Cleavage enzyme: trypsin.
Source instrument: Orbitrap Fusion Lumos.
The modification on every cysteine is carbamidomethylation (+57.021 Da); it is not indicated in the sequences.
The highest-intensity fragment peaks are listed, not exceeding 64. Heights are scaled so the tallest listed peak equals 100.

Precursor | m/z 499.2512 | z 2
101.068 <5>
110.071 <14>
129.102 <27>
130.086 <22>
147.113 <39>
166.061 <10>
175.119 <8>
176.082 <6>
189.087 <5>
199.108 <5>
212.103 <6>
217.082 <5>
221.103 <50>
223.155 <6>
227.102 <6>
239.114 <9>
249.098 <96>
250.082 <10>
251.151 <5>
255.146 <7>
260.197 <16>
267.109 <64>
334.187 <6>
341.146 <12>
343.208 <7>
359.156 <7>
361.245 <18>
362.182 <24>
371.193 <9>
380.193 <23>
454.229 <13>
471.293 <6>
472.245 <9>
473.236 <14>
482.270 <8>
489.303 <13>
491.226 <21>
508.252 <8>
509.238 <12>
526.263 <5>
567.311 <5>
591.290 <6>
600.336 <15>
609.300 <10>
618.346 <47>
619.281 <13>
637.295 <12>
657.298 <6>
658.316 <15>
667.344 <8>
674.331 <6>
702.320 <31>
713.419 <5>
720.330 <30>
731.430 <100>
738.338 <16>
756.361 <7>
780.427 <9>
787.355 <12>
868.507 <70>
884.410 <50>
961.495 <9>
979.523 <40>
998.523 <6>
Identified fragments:
147.113	y(1) +K
473.236	y(4) +PND
658.316	y(6) +AN
787.355	y(7) +E
884.410	y(8) +P
129.102	y(1)-H2O
130.086	y(1)-NH3
359.156	y(3)-NH3
Candidate peptides: {"IPEANPNDK": "fairly confident"}
Modifications: none | Formula: C42H68N12O16 | Precursor mass error: +0.2 ppm | Bonds covered: 5 of 8 | Source protein: Uncharacterized protein (g.26504, A0A1B6G775) | Protein positions: 83-91 | Residues whose order the peaks leave open: A4-N5, P6-D8
Another precursor seems to contribute: EHIEQTLK [z=2] - y(2) 260.197, b(2) 267.109, y(3) 361.245, b(3) 380.193, y(4) 489.303, b(4) 509.238, y(5) 618.346, b(5) 637.295, y(6) 731.430, b(6) 738.338